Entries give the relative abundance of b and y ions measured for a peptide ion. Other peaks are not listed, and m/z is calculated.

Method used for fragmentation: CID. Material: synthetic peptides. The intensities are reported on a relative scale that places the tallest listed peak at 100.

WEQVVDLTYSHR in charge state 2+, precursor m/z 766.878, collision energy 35
312.178 5 y2
316.129 12 b2
388.706 1 y6^2
399.210 18 y3
444.188 28 b3
446.220 1 y7^2
543.256 22 b4
545.288 3 y9^2
562.273 32 y4
609.317 37 y10^2
642.325 15 b5
663.321 46 y5
673.839 13 y11^2
679.822 3 b11^2
776.405 46 y6
870.436 9 b7
891.432 100 y7
971.483 6 b8
990.500 99 y8
1089.569 43 y9
1134.547 3 b9
1217.627 22 y10
1221.579 2 b10
1346.670 1 y11
1358.638 5 b11

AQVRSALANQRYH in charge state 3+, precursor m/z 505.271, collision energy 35
156.077 12 y1
200.103 4 b2
228.140 1 b4^2
238.124 1 y3^2
271.656 1 b5^2
299.171 1 b3
302.154 3 y4^2
307.174 3 b6^2
319.140 10 y2
359.175 21 y5^2
363.716 9 b7^2
394.694 19 y6^2
399.235 4 b8^2
451.236 7 y7^2
455.272 5 b4
456.257 6 b9^2
475.241 19 y3
486.754 16 y8^2
520.286 2 b10^2
530.270 1 y9^2
542.305 2 b5
598.336 45 b11^2
603.300 17 y4
608.321 6 y10^2
613.342 19 b6
657.855 23 y11^2
679.868 100 b12^2
717.343 28 y5
721.884 4 y12^2
726.426 30 b7
788.380 13 y6
797.463 18 b8
901.464 1 y7
911.506 3 b9
1039.564 1 b10
1059.533 1 y9

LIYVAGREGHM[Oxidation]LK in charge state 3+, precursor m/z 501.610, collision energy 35
147.113 1 y1
204.120 1 y3^2
227.175 9 b2
260.197 2 y2
272.649 1 y4^2
301.160 1 y5^2
365.681 1 y6^2
387.237 1 b7^2
390.239 7 b3
407.232 1 y3
443.732 1 y7^2
451.758 2 b8^2
472.243 8 y8^2
480.269 9 b9^2
507.761 2 y9^2
544.291 1 y4
557.295 10 y10^2
560.344 2 b5
601.313 1 y5
617.366 1 b6
622.316 23 b11^2
638.827 100 y11^2
695.369 9 y12^2
730.355 1 y6
773.467 1 b7
902.509 1 b8
1014.515 1 y9
1243.625 1 b11

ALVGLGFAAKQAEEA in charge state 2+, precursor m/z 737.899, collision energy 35
219.098 1 y2
284.197 2 b3
341.218 1 b4
348.140 4 y3
373.688 1 y7^2
409.206 1 y8^2
419.177 2 y4
454.302 5 b5
511.251 6 y10^2
511.324 6 b6
528.814 8 b11^2
547.236 5 y5
564.332 15 b12^2
596.304 7 y12^2
628.854 32 b13^2
645.838 7 y13^2
658.392 19 b7
675.331 21 y6
693.375 100 b14^2
702.380 12 y14^2
729.429 39 b8
746.368 7 y7
800.466 13 b9
817.405 9 y8
928.561 10 b10
964.473 5 y9
1021.495 10 y10
1056.620 10 b11
1127.657 24 b12
1134.579 1 y11
1191.600 3 y12
1256.700 34 b13
1290.669 1 y13

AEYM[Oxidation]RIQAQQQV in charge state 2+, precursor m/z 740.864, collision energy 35
246.145 5 y2
364.150 5 b3
374.203 13 y3
490.237 2 b8^2
502.262 14 y4
511.186 3 b4
554.266 6 b9^2
559.293 4 y9^2
573.299 34 y5
618.296 18 b10^2
640.824 21 y10^2
667.287 23 b5
682.325 100 b11^2
701.358 30 y6
705.346 12 y11^2
780.371 36 b6
814.442 5 y7
908.429 75 b7
970.543 5 y8
979.467 42 b8
1107.525 54 b9
1117.578 3 y9
1235.584 27 b10
1280.642 1 y10

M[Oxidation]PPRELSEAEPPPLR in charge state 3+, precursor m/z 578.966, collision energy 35
175.119 4 y1
193.132 1 y3^2
241.658 9 y4^2
245.095 4 b2
288.203 3 y2
290.184 87 y5^2
314.150 1 b5^2
342.148 1 b3
354.706 2 y6^2
385.256 20 y3
390.224 2 y7^2
414.208 5 b7^2
454.745 2 y8^2
478.729 30 b8^2
482.309 35 y4
498.249 6 b4
498.261 6 y9^2
514.247 100 b9^2
554.803 6 y10^2
579.361 1 y5
619.325 1 y11^2
627.292 18 b5
627.295 18 b11^2
675.822 2 b12^2
697.375 3 y12^2
708.404 20 y6
724.348 4 b13^2
740.376 9 b6
745.902 8 y13^2
779.441 5 y7
780.890 4 b14^2
794.428 5 y14^2
827.408 7 b7
908.484 1 y8
956.451 12 b8
995.516 1 y9
1027.488 9 b9
1108.600 1 y10
1156.530 29 b10

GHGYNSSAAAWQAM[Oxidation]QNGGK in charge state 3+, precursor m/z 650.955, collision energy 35
188.103 1 y4^2
195.088 1 b2
204.134 9 y2
252.109 3 b3
252.132 3 y5^2
261.156 16 y3
265.111 1 b5^2
325.650 3 y6^2
352.143 5 b7^2
361.169 11 y7^2
375.199 12 y4
387.662 7 b8^2
415.172 4 b4
423.180 11 b9^2
425.198 18 y8^2
458.699 20 b10^2
503.257 24 y5
518.237 65 y9^2
529.215 16 b5
551.739 50 b11^2
553.756 14 y10^2
615.768 100 b12^2
616.247 52 b6
624.793 26 y12^2
668.309 2 y13^2
703.279 9 b7
711.825 8 y14^2
721.330 57 y7
724.804 31 b14^2
774.317 15 b8
788.833 38 b15^2
845.354 36 b9
845.855 36 b16^2
849.388 33 y8
850.378 37 y16^2
874.366 39 b17^2
878.889 5 y17^2
902.876 16 b18^2
916.391 58 b10
947.418 1 y18^2
1035.468 18 y9
1102.470 13 b11
1106.505 3 y10
1177.542 1 y11
1230.529 4 b12
1301.566 1 b13
1335.611 1 y13

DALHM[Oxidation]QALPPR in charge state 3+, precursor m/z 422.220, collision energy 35
175.119 14 y1
185.116 7 y3^2
187.071 14 b2
219.111 1 b4^2
241.658 4 y4^2
272.172 5 y2
277.176 1 y5^2
292.628 1 b5^2
300.155 9 b3
341.206 3 y6^2
356.658 9 b6^2
369.224 100 y3
392.176 61 b7^2
414.723 13 y7^2
437.214 7 b4
448.718 79 b8^2
482.309 24 y4
483.253 15 y8^2
497.245 2 b9^2
539.795 51 y9^2
553.346 4 y5
575.313 2 y10^2
584.250 3 b5
681.404 1 y6
712.308 2 b6
783.345 13 b7
828.440 1 y7
896.429 1 b8

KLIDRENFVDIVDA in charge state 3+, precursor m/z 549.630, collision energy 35
205.082 16 y2
242.186 1 b2
304.150 1 y3
355.270 1 b3
378.224 1 b6^2
417.234 1 y4
435.246 1 b7^2
470.297 1 b4
508.780 1 b8^2
532.261 1 y5
558.314 2 b9^2
589.296 1 y10^2
615.828 4 b10^2
626.398 1 b5
631.330 1 y6
672.370 23 b11^2
703.352 1 y12^2
721.904 100 b12^2
755.441 1 b6
759.894 1 y13^2
778.398 1 y7
779.417 86 b13^2
869.484 1 b7
1016.552 1 b8
1021.484 1 y9
1115.621 1 b9

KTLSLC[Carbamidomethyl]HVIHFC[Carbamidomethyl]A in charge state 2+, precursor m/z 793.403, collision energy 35
230.150 1 b2
250.086 4 y2
343.234 3 b3
352.194 1 b6^2
397.154 15 y3
420.723 1 b7^2
430.266 1 b4
442.216 1 y7^2
470.258 2 b8^2
522.231 4 y8^2
534.213 47 y4
543.350 8 b5
578.773 2 y9^2
595.329 29 b10^2
622.289 4 y10^2
647.297 27 y5
668.863 57 b11^2
678.831 14 y11^2
703.381 23 b6
729.355 40 y12^2
746.365 13 y6
748.879 100 b12^2
840.440 9 b7
883.424 15 y7
939.508 30 b8
1043.455 25 y8
1052.592 69 b9
1156.539 10 y9
1189.651 47 b10
1243.571 16 y10
1336.719 12 b11
1356.655 6 y11
1457.703 4 y12

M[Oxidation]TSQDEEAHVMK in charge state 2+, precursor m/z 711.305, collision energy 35
249.090 26 b2
278.153 24 y2
336.122 5 b3
377.222 17 y3
464.181 4 b4
479.719 2 y8^2
514.281 43 y4
523.198 6 b9^2
543.748 5 y9^2
572.732 16 b10^2
579.208 45 b5
585.318 31 y5
587.264 42 y10^2
637.788 18 y11^2
638.253 18 b11^2
714.360 7 y6
837.293 9 b7
843.403 39 y7
908.330 5 b8
958.430 61 y8
1045.389 30 b9
1086.488 28 y9
1144.458 50 b10
1173.521 100 y10
1274.568 10 y11
1275.498 24 b11

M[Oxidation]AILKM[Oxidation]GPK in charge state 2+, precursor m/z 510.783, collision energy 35
147.113 2 y1
219.080 29 b2
224.615 1 y4^2
244.166 3 y2
287.175 1 b5^2
288.662 1 y5^2
301.187 12 y3
332.164 58 b3
345.204 3 y6^2
389.204 2 b7^2
401.746 26 y7^2
437.265 15 y8^2
437.730 15 b8^2
445.248 11 b4
448.222 20 y4
573.343 2 b5
576.317 37 y5
689.401 100 y6
720.378 3 b6
777.400 7 b7
802.486 45 y7
873.523 12 y8
874.453 7 b8

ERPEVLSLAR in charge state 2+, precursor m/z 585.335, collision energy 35
175.119 2 y1
246.156 1 y2
280.182 1 y5^2
286.151 13 b2
306.161 1 b5^2
359.240 2 y3
362.703 1 b6^2
383.204 1 b3
394.237 1 y7^2
406.219 1 b7^2
442.764 7 y8^2
446.272 5 y4
462.761 1 b8^2
498.280 1 b9^2
512.246 15 b4
520.814 100 y9^2
559.356 8 y5
611.315 2 b5
658.425 16 y6
724.399 3 b6
787.467 3 y7
811.431 4 b7
884.520 62 y8
924.515 5 b8
995.552 10 b9
1040.621 1 y9